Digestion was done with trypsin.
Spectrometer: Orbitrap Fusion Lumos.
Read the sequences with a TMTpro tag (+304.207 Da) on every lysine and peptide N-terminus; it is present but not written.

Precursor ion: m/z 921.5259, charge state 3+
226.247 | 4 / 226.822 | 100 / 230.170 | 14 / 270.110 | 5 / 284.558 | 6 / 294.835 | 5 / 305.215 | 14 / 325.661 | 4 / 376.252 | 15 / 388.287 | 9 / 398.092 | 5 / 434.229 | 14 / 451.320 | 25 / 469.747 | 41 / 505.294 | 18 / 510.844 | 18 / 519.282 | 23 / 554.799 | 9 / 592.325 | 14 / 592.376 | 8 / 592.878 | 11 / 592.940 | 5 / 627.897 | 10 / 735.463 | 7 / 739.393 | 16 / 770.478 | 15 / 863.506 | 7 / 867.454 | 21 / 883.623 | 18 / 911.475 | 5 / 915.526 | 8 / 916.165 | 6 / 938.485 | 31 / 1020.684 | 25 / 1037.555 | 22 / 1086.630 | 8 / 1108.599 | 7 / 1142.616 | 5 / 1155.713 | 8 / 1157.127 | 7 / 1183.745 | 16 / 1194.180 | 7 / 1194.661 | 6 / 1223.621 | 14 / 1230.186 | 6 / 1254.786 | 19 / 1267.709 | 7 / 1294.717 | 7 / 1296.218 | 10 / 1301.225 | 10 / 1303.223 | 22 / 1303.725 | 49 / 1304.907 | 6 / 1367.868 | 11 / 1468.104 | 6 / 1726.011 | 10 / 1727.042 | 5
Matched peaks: 451.320 -> y1 +K, 883.623 -> y2 +K, 1020.684 -> y3 +H, 510.844 -> y3(2+), 1183.745 -> y4 +Y, 592.376 -> y4(2+), 1254.786 -> y5 +A, 627.897 -> y5(2+), 1367.868 -> y6 +L, 770.478 -> y8(2+) +AT, 1726.011 -> y10 +AD, 863.506 -> y10(2+), 1194.180 -> y16(2+), 376.252 -> b1 +A, 505.294 -> b2 +E, 592.325 -> b3 +S, 739.393 -> b4 +F, 867.454 -> b5 +Q, 938.485 -> b6 +A, 1037.555 -> b7 +V, 1108.599 -> b8 +A, 1223.621 -> b9 +D, 915.526 -> p-H2O(3+), 305.215 -> intact tag, 592.878 -> y4(2+) 13C
Proposed peptide: AESFQAVADATLAYHKK, firm
PTMs: only the fixed ones; Calculated mass: 2761.5585 Da; Precursor error: -0.9 ppm; Share of listed intensity explained: 47%; Bond coverage: 15 of 16